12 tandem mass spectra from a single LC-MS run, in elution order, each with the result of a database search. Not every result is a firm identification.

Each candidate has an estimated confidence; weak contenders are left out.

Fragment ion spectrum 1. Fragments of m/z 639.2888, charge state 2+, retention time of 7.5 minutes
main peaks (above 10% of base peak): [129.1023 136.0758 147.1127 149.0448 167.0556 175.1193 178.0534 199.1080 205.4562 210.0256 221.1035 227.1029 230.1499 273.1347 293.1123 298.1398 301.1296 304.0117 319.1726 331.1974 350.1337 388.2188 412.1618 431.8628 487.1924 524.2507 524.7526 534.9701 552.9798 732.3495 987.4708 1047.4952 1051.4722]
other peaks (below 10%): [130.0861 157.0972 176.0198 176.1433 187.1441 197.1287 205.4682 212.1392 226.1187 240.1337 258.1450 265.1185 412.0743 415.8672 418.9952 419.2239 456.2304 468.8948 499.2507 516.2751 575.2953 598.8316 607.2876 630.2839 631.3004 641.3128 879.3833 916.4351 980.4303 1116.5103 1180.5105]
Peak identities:
  147.1127 y1 +K
  331.1974 y3 +PS
  388.2188 y4 +G
  516.2751 y5 +Q
  631.3004 y6 +D
  732.3495 y7 +T
  879.3833 y8 +M[Oxidation]
  980.4303 y9 +T
  1051.4722 y10 +A
  1180.5105 y11 +E
  227.1029 b2 +PE
  298.1398 b3 +A
  129.1023 y1-H2O
  130.0861 y1-NH3
  499.2507 y5-NH3
  916.4351 y9-CH4SO
  987.4708 y10-CH4SO
  1116.5103 y11-CH4SO
  199.1080 a2
  607.2876 precursor-CH4SO 2+
  630.2839 precursor-H2O 2+
Potential peptides:
* PEATM[Oxidation]TDQGPSK | very strong, 99%
Mods: oxidation on M5; Formula: C51H84N14O22S; Error: +2.0 ppm; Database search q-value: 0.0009; Source protein: NACHT, LRR and PYD domains-containing protein 5 (NLRP5, P59047); Protein positions: 154-165; Organism: Homo sapiens; Neutral mass: 1276.563 Da; Peptide ends: one end was not made by the enzyme

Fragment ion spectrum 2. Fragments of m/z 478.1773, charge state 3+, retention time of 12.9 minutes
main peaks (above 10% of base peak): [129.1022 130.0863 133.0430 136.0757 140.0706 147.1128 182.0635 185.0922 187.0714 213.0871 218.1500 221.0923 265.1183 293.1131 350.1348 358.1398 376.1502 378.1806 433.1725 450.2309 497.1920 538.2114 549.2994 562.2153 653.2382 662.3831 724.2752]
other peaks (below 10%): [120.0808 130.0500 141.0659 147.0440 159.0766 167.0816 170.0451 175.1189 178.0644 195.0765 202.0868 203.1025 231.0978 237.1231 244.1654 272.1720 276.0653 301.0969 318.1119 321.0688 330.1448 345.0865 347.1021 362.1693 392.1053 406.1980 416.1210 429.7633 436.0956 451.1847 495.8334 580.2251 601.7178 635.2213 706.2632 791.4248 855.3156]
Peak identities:
  147.1128 y1 +K
  218.1500 y2 +A
  378.1806 y3 +C[Carbamidomethyl]
  538.2114 y4 +C[Carbamidomethyl]
  653.2382 y5 +D
  724.2752 y6 +A
  601.7178 y10 2+
  231.0978 b2 +ET
  451.1847 b4 +YG
  562.2153 b5 +E[Dehydrated]
  129.1022 y1-H2O
  130.0863 y1-NH3
  635.2213 y5-H2O
  706.2632 y6-H2O
  213.0871 b2-H2O
  376.1502 b3-H2O
  433.1725 b4-H2O
  203.1025 a2
  159.0766 int(AD-CO)
  187.0714 int(AD)
  221.0923 int(YG)
  237.1231 int(TY-CO)
  265.1183 int(TY)
  276.0653 int(DC[Carbamidomethyl])
  321.0688 int(C[Carbamidomethyl]C[Carbamidomethyl])
  347.1021 int(ADC[Carbamidomethyl])
  392.1053 int(C[Carbamidomethyl]C[Carbamidomethyl]A)
  436.0956 int(DC[Carbamidomethyl]C[Carbamidomethyl])
  133.0430 immonium C(cam)
  136.0757 immonium Y
Potential peptides:
* ETYGE[Dehydrated]M[Oxidation]ADC[Carbamidomethyl]C[Carbamidomethyl]AK | moderate, 80%
* ET[Dehydrated]YGEM[Oxidation]ADC[Carbamidomethyl]C[Carbamidomethyl]AK | very weak, 5%
Source protein: Albumin (ALB, P02768); Protein positions: 106-117; Organism: Homo sapiens; Neutral mass: 1431.510 Da

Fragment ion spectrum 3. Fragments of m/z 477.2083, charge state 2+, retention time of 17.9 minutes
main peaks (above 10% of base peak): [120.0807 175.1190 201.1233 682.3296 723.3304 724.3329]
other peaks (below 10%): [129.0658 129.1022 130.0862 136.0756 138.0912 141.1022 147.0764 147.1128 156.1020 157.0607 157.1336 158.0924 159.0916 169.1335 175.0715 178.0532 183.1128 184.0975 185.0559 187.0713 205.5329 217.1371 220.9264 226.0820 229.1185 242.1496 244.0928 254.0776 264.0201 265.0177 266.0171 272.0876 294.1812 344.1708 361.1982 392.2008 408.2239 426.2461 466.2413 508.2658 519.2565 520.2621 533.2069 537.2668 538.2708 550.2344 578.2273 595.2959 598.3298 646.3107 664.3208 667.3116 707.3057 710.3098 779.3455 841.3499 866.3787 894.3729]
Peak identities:
  175.1190 y1 +R
  361.1982 y2 +W
  508.2658 y3 +F
  595.2959 y4 +S
  682.3296 y5 +S
  779.3455 y6 +D[Dehydrated]
  866.3787 y7 +S
  175.0715 b2 +SS
  272.0876 b3 +D[Dehydrated]
  158.0924 y1-NH3
  344.1708 y2-NH3
  664.3208 y5-H2O
  157.0607 b2-H2O
  254.0776 b3-H2O
  147.0764 a2
  244.0928 a3
  120.0807 immonium F
  159.0916 immonium W
Potential peptides:
* SSD[Dehydrated]SSFWR | strong, 85%
Mods: dehydration on D3; Formula: C42H56N12O14; Error: -1.9 ppm; Source protein: T-cell leukemia/lymphoma protein 1A (TCL1A, P56279); Protein positions: 86-93; Organism: Homo sapiens; Neutral mass: 952.402 Da

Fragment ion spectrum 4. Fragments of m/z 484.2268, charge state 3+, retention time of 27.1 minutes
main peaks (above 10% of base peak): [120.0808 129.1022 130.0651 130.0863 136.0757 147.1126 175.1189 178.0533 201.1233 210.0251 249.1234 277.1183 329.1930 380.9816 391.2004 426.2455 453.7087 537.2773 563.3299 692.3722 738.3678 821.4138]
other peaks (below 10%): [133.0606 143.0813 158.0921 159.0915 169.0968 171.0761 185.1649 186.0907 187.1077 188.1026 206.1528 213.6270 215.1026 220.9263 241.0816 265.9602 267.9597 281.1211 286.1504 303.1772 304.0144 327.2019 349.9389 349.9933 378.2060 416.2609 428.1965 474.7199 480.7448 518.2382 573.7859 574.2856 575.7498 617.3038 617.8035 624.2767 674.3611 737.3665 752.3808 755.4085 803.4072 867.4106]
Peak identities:
  175.1189 y1 +R
  329.1930 y3 +PG
  426.2455 y4 +P
  213.6270 y4 2+
  158.0921 y1-NH3
  281.1211 y5-H2O 2+
  188.1026 a2
  159.0915 immonium W
Potential peptides:
* NTSWGVVQEPPGR, carrying an aluminium ion in place of three protons (+23.958 Da) at an undetermined site | very weak, 30%
Neutral mass: 1449.659 Da

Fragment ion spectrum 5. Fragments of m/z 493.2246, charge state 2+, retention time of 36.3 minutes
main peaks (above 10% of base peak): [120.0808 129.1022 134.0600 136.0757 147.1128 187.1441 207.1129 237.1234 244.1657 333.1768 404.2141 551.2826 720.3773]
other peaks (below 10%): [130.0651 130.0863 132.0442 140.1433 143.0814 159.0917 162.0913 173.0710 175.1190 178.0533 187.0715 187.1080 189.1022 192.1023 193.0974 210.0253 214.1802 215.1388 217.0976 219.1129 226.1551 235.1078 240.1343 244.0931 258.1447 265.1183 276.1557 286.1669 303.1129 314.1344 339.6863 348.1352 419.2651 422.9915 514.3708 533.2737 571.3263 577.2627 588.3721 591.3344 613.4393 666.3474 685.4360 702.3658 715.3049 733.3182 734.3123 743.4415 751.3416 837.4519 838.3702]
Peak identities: nothing assigned
Potential peptides: not identified
Neutral mass: 984.435 Da

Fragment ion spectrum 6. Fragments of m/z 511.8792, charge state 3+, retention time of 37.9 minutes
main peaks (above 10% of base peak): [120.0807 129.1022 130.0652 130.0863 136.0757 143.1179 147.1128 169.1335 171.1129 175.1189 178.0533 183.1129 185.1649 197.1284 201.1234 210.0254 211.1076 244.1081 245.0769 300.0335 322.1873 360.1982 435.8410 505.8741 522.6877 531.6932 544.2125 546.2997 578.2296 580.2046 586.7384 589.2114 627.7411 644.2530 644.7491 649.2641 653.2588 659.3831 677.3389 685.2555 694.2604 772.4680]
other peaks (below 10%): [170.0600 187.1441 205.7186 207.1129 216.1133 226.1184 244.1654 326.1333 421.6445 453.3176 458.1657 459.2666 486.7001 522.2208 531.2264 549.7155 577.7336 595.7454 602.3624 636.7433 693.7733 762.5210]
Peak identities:
  147.1128 y1 +K
  595.7454 y9 2+
  653.2588 y10 2+ +D
  435.8410 y10 3+
  129.1022 y1-H2O
  130.0863 y1-NH3
  586.7384 y9-H2O 2+
  644.2530 y10-H2O 2+
  644.7491 y10-NH3 2+
  211.1076 b2-H2O
  326.1333 b3-H2O
  201.1234 a2
  505.8741 precursor-H2O 3+
  120.0807 immonium F
Potential peptides:
* EVDEQMFNIQDK with a calcium ion in place of two protons (+37.947 Da); the site is not settled | very weak, 35%
Neutral mass: 1532.616 Da

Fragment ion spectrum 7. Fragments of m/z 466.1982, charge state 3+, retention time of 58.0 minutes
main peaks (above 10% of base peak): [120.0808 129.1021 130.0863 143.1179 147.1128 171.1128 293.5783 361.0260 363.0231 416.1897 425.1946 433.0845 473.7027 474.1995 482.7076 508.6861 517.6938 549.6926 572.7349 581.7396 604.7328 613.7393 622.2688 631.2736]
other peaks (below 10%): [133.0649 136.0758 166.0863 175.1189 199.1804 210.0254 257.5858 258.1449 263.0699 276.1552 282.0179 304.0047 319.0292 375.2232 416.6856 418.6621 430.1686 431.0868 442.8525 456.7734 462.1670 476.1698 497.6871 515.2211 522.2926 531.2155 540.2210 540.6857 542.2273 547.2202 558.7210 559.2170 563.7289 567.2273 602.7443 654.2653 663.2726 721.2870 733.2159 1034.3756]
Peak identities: nothing assigned
Potential peptides: none found
Neutral mass: 1395.573 Da

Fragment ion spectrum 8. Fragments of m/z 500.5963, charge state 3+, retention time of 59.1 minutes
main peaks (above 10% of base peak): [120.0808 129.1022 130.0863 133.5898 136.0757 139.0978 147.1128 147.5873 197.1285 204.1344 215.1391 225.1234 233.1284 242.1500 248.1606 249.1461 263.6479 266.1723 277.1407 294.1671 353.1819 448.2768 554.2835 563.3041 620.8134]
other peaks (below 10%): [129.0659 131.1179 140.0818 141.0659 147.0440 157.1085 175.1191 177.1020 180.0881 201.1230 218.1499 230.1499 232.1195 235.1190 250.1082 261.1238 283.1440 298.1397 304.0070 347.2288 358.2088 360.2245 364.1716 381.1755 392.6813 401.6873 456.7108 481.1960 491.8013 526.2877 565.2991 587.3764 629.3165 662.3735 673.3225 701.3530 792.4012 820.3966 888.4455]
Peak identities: nothing assigned
Potential peptides: unidentified
Neutral mass: 1498.767 Da

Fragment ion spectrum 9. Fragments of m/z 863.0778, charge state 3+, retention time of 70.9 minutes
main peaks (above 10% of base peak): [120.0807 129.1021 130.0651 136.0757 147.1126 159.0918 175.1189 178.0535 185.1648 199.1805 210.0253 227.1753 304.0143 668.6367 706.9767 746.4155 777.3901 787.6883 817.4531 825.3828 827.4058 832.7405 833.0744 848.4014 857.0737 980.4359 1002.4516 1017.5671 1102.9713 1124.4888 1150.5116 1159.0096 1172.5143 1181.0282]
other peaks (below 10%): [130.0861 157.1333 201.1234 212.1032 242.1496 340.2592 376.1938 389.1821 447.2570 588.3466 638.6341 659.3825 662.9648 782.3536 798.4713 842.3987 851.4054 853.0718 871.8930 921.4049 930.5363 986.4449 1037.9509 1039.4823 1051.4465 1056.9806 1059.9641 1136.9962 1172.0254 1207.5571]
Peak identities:
  175.1189 y1 +R
  376.1938 y3 +SN
  588.3466 y5 +LV
  659.3825 y6 +A
  746.4155 y7 +S
  817.4531 y8 +A
  930.5363 y9 +L
  1017.5671 y10 +S
  1059.9641 y20 2+
  1181.0282 y22 2+ +LE
  787.6883 y22 3+
  825.3828 y23 3+ +I
  227.1753 b2 +LI
  340.2592 b3 +L
  1124.4888 b10
  1051.4465 y20-NH3 2+
  1172.0254 y22-H2O 2+
  1172.5143 y22-NH3 2+
  199.1805 a2
  857.0737 precursor-H2O 3+
Potential peptides:
* LILEDC[Carbamidomethyl]GITATGC[Carbamidomethyl]QSLASALVSNR with a calcium ion in place of two protons (+37.947 Da) (unlocalised) | strong, 90%
Source protein: NACHT, LRR and PYD domains-containing protein 5 (NLRP5, P59047); Protein positions: 928-951; Organism: Homo sapiens; Neutral mass: 2586.212 Da

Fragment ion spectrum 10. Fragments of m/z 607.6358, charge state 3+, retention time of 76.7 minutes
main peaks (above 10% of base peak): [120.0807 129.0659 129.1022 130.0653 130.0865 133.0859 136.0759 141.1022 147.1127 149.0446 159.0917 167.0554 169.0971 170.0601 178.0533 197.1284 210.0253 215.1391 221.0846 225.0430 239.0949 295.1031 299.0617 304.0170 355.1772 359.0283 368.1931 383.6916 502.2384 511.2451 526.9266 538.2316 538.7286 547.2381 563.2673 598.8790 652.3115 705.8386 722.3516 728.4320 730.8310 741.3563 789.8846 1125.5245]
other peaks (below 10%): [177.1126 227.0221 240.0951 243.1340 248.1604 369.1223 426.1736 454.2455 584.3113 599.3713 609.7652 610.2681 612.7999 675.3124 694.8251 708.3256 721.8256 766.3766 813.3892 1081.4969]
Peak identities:
  147.1127 y1 +K
  248.1604 y2 +T
  728.4320 y7
  1125.5245 y10 +PFD[Cation:Ca]
  563.2673 y10 2+
  612.7999 y11 2+ +V
  705.8386 y12 2+ +W
  741.3563 y13 2+ +A
  789.8846 y14 2+ +P
  526.9266 y14 3+
  243.1340 b2 +EI
  129.1022 y1-H2O
  130.0865 y1-NH3
  215.1391 a2
  355.1772 int(PAW)
  368.1931 int(PAAQ)
  454.2455 int(PAWV)
  120.0807 immonium F
  159.0917 immonium W
Potential peptides:
* EIPAWVPFDPAAQITK + a calcium ion in place of two protons (+37.947 Da) (site open) | strong, 90%
Source protein: Zinc-alpha-2-glycoprotein (AZGP1, P25311); Protein positions: 150-165; Organism: Homo sapiens; Neutral mass: 1819.886 Da

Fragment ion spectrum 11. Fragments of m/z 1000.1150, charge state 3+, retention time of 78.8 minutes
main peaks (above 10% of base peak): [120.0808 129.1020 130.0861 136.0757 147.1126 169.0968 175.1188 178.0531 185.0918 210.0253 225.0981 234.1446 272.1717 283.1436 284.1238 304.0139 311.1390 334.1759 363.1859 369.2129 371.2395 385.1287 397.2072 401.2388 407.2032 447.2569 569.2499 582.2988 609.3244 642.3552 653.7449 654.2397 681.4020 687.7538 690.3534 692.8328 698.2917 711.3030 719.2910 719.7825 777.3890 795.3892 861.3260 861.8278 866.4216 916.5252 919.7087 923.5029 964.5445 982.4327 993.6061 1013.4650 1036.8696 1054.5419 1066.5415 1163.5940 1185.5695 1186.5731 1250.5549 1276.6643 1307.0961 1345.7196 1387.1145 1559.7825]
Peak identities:
  147.1126 y1 +K
  234.1446 y2 +S
  363.1859 y3 +E
  609.3244 y5 +FV
  795.3892 y7 +AD
  866.4216 y8 +A
  1066.5415 y10 +SL
  1163.5940 y11 +P
  582.2988 y11 2+
  1559.7825 y15
  225.0981 b2 +SH
  385.1287 b3 +C[Carbamidomethyl]
  569.2499 b5 +IA
  698.2917 b6 +E
  129.1020 y1-H2O
  130.0861 y1-NH3
  284.1238 int(PAD)
  369.2129 int(PSLA)
  397.2072 int(PADL)
  120.0808 immonium F
Potential peptides:
* SHC[Carbamidomethyl]IAEVENDEMPADLPSLAADFVESK with an aluminium ion in place of three protons (+23.958 Da); the site is not settled | strong, 90%
Source protein: Albumin (ALB, P02768); Protein positions: 311-337; Organism: Homo sapiens; Neutral mass: 2997.323 Da

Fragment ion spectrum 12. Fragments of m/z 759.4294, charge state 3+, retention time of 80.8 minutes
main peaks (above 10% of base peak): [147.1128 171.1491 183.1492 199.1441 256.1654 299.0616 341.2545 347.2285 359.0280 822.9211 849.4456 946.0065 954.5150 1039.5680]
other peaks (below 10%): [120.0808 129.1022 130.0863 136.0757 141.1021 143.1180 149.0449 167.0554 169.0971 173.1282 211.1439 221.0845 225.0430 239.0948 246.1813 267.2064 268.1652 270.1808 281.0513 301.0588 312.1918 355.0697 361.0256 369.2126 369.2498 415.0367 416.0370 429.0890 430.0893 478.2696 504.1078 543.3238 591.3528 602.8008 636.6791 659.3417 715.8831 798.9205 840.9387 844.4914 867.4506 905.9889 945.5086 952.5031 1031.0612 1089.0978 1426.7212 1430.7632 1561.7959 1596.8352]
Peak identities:
  844.4914 y8
  602.8008 b11 2+
  659.3417 b12 2+ +L
  1430.7632 b13 +I
  715.8831 b13 2+
  136.0757 immonium Y
Potential peptides:
* KELVGEYGRGDLIGVVEALTR as its M+2 isotope | very weak, 35%
* APIIAVTRNPQTARQAHLYR | very weak, 15%
Neutral mass: 2275.266 Da (M+2 peak)

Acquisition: Origin (species): Homo sapiens. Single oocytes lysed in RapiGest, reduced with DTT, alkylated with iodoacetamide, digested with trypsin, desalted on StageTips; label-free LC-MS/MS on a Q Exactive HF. Sample details: material: oocyte (single cell); time: metaphase II; treatment: in vitro maturation. Digested with trypsin. The instrument was Q Exactive HF, and the fragmentation method was HCD.